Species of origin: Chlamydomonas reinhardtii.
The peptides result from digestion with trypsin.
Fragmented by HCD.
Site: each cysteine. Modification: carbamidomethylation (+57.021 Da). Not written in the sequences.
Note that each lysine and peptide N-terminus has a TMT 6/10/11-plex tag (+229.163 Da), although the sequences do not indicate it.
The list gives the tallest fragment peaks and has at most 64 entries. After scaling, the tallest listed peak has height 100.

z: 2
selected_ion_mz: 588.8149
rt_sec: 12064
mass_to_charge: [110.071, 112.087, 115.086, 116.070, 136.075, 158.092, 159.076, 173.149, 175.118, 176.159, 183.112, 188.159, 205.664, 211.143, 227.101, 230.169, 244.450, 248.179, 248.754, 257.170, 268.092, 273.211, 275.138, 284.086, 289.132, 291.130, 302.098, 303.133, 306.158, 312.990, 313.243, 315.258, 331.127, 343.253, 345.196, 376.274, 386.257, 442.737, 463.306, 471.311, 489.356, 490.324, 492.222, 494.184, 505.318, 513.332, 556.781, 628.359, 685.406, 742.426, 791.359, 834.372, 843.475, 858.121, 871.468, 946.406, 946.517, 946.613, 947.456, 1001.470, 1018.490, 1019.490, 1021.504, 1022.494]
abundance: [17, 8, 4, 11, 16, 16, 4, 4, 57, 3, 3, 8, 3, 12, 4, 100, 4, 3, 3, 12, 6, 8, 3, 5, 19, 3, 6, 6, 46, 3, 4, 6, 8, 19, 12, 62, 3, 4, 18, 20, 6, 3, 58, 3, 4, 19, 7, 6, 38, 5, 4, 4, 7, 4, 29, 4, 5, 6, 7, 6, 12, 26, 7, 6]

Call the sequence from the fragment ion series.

Neutral mass 1175.615 Da (precursor m/z 588.8149, 2+).

Here is the y series, read from the C-terminus and starting from water plus a proton (19.018):
y1 175.118: +156.100 = R
y2 306.158: +131.040 = M
y ion 492.222: +186.064 = perhaps W, or A + D, or E + G (order unknown)
y ion 834.372: +342.150 = a gap that this step does not resolve
From the end of the y ladder to the whole peptide (MH+): 342.25 = L/I with the terminal +229.16

From a start of one proton (1.007), the b ions read from the N-terminal end:
b1 343.253: +342.246 = L/I with the terminal +229.16
b2 471.311: +128.058 = Q
b4 685.406: +214.095 = perhaps D + V (order unknown)
b5 742.426: +57.020 = G
b6 871.468: +129.042 = E
Beyond the last b ion, up to the whole peptide (MH+, less water): 287.14 = perhaps M + R, or T + W (order unknown)

Together the steps give LQ{214.095}GEMR, with each open stretch written as its mass. Leu and Ile weigh the same, so both are written L.

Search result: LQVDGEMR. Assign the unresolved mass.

Gap 214.095 -> VD (214.095)
Calculated mass 1175.617 Da; observed 1175.615 Da.

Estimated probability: 0.98
Fragment matches:
ion	m/z
y1	175.118
y2	306.158
y4	492.222
y7	834.372
b1	343.253
b2	471.311
b4	685.406
b5	742.426
b6	871.468
y1-NH3	158.092
y2-NH3	289.132
a1	315.258
a6	843.475
DGE-H2O internal	284.086
DGE internal	302.098
immonium R-NH3	112.087
intact tag	230.169